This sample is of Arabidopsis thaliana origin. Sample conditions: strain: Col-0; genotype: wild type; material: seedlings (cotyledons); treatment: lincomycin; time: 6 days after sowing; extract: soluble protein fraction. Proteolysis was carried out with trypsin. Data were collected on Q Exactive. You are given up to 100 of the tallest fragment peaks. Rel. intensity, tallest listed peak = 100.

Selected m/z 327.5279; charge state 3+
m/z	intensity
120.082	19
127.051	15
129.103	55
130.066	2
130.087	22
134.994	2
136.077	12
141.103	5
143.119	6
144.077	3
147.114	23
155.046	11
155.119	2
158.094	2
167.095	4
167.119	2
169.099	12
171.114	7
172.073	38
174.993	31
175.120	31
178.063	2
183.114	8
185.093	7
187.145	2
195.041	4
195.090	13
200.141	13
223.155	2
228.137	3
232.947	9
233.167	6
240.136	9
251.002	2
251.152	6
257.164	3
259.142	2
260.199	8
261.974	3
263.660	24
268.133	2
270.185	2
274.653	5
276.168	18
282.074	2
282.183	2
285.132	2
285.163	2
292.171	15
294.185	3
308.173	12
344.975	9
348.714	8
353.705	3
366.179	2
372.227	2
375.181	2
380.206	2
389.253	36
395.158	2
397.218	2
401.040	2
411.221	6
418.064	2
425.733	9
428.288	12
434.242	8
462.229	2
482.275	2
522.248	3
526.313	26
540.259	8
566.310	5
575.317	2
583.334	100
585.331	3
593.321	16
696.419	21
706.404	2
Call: IGNIGHLTR (prob. 0.99)
Calculated mass: 979.5563 Da | Precursor error: +5.7 ppm | Bond coverage: 8 of 8 | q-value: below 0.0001 | Neutral mass: 979.562 Da
Fragment annotation: a2 143.119, int(GN-28) 144.077, y1-17 158.094, int(GH-28) 167.095, b2 171.114, int(GN) 172.073, y1 175.120, int(GH) 195.090, int(NI-28) 200.141, int(HL-28) 223.155, int(NI) 228.137, int(HL) 251.152, a3 257.164, y2-17 259.142, y4^2 263.660, b3-17 268.133, y2 276.168, y5^2 292.171, int(IGH) 308.173, y6^2 348.714, y3-17 372.227, y3 389.253, y7-17^2 397.218, y8-17^2 425.733, y8^2 434.242, y4 526.313, y5-17 566.310, y5 583.334, y6 696.419